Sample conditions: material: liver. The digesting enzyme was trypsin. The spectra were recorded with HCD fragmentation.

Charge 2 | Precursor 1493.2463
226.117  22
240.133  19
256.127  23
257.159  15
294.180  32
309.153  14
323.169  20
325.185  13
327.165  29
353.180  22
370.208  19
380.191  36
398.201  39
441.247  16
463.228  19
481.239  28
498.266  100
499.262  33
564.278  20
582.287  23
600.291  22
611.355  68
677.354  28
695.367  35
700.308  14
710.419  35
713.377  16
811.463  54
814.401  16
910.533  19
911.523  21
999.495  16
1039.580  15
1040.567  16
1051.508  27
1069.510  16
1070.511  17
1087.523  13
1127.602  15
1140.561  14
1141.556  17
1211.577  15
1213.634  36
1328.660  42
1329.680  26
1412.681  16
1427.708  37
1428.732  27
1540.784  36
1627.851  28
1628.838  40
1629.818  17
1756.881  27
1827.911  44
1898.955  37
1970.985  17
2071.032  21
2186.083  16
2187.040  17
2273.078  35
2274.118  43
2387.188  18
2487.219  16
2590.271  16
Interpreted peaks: 498.266 [y4]; 611.355 [y5]; 811.463 [y7]; 1827.911 [y17]; 1328.660 [y12]; 398.201 [b5]; 1427.708 [y13]; 1898.955 [y18]; 1213.634 [y11]; 380.191 [b5-H2O]; 2273.078 [y22]; 695.367 [b8-H2O]; 710.419 [y6]; 294.180 [y2]; 327.165 [b4]; 1627.851 [y15]; 481.239 [b6-H2O]; 1756.881 [y16]; 256.127 [b3]; 582.287 [b7-H2O]; 600.291 [b7]; 226.117 [internal-GPA]; 2071.032 [y20]; 240.133 [internal-PAA]; 370.208 [a5]; 910.533 [y8]; 1141.556 [b13-H2O isotope]; 1070.511 [b12-H2O isotope]; 2186.083 [y21]; 2487.219 [y24]; 1069.510 [b12-H2O]; 713.377 [b8]; 441.247 [y3]; 1039.580 [y9]; 1211.577 [b14-H2O]; 309.153 [b4-H2O]; 1140.561 [b13-H2O]; 1087.523 [b12]
Rank 1: TGPAATTLSDTAAAESLVDSSEVTVIGFFK - 99%
Chemical formula: C131H209N31O48; Error: -2.9 ppm; Explained intensity: 66%; Bond coverage: 23 of 29; Precursor neutral mass: 2984.478 Da